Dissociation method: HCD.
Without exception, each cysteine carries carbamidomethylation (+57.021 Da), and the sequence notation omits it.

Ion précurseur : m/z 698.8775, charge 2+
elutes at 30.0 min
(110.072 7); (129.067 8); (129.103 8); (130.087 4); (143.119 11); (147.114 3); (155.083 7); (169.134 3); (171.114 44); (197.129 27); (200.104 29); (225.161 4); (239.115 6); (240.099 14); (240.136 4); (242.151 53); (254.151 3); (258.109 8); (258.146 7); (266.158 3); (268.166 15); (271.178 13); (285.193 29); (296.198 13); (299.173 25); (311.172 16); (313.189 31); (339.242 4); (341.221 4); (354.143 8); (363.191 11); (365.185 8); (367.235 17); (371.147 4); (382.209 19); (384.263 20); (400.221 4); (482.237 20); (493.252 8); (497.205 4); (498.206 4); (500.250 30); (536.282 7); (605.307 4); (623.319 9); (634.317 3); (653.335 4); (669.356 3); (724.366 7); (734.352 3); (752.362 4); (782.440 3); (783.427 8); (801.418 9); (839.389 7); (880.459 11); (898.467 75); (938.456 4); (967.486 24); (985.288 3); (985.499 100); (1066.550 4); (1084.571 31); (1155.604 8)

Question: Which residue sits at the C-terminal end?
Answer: Lysine [K].

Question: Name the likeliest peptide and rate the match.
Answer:
- LGAAVSPTSIHTDK - 99%

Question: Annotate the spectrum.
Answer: {"imm H": 110.07, "internal GA": 129.07, "y1-H2O": 129.10, "y1-NH3": 130.09, "a2": 143.12, "y1": 147.11, "b2": 171.11, "internal GAA": 200.10, "internal HT": 239.12, "internal AVS-H2O": 240.14, "b3": 242.15, "internal AVS": 258.15, "a4": 285.19, "internal GAAV": 299.17, "b4": 313.19, "internal HTD": 354.14, "y3": 363.19, "y4-H2O": 482.24, "y9++": 493.25, "y4": 500.25, "internal PTSIH": 536.28, "y12-NH3++": 605.31, "y7": 801.42, "y8-H2O": 880.46, "y8": 898.47, "y9-H2O": 967.49, "y9": 985.50, "y10-H2O": 1066.55, "y10": 1084.57, "y11": 1155.60}

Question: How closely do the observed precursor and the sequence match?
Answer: Compared with the calculated m/z (698.8752), the error amounts to +3.3 ppm.

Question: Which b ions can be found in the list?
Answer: b2, b3 and b4.

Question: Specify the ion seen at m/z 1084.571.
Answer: m/z 1084.571 is assigned as y10, that is, the last 10 residues (VSPTSIHTDK), charge 1+.